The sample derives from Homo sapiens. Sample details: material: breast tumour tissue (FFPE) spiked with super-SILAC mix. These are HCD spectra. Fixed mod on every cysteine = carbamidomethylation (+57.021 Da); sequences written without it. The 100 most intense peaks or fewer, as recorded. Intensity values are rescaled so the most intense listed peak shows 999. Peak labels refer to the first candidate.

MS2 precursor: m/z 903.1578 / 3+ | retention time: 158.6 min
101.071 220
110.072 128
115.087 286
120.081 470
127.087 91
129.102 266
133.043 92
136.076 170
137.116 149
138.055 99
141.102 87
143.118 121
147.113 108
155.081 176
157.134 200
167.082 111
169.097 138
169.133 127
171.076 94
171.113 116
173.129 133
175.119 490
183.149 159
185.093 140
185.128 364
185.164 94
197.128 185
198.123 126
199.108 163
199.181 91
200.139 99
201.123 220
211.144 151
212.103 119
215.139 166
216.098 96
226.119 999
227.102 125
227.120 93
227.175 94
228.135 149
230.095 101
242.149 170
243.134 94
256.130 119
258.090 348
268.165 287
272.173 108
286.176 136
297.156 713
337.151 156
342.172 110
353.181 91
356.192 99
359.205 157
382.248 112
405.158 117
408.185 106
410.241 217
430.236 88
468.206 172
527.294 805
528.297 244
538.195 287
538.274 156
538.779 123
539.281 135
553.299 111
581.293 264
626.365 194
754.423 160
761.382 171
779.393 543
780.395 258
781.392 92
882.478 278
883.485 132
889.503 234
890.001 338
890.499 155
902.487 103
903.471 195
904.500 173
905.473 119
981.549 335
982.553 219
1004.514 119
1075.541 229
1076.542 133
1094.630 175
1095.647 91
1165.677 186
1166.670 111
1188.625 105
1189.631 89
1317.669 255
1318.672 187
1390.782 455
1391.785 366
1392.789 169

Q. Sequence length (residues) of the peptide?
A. Peptide length = 26 residues.

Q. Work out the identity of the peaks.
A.
imm. Q	101.071
y1+	175.119
int. PAS	256.130
int. VPA	268.165
int. PQA	297.156
b4+	353.181
int. VQQ	356.192
y3+	359.205
int. PQAI	410.241
y4+	430.236
b5+	468.206
y5+	527.294
y5+ M+1	528.297
int. PQAIE	539.281
a6+	553.299
b6+	581.293
y6+	626.365
y7+	754.423
b8-H2O+	761.382
b8+	779.393
b8+ M+1	780.395
b8+ M+2	781.392
y8+	882.478
y8+ M+1	883.485
y9+	981.549
y9+ M+1	982.553
b10+	1004.514
b11+	1075.541
b11+ M+1	1076.542
y10+	1094.630
y11+	1165.677
y11+ M+1	1166.670
b12+	1188.625
b12+ M+1	1189.631
b13+	1317.669
b13+ M+1	1318.672
y13+	1390.782
y13+ M+1	1391.785
y13+ M+2	1392.789

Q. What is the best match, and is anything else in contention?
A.
#1 PPASDLPTPQAIEPQAIVQQVPAPSR: confident, 99%

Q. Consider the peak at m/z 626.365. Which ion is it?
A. What appears at m/z 626.365 is y6+, namely the last 6 residues (VPAPSR), charge 1+.

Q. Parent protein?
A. Sorting nexin-8 (SNX8, Q9Y5X2), residues 28 to 53.

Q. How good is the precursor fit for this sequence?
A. m/z calculated: 903.1520. Resulting error: +6.5 ppm.

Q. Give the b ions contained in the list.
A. b4, b5, b6, b8, b10, b11, b12 and b13.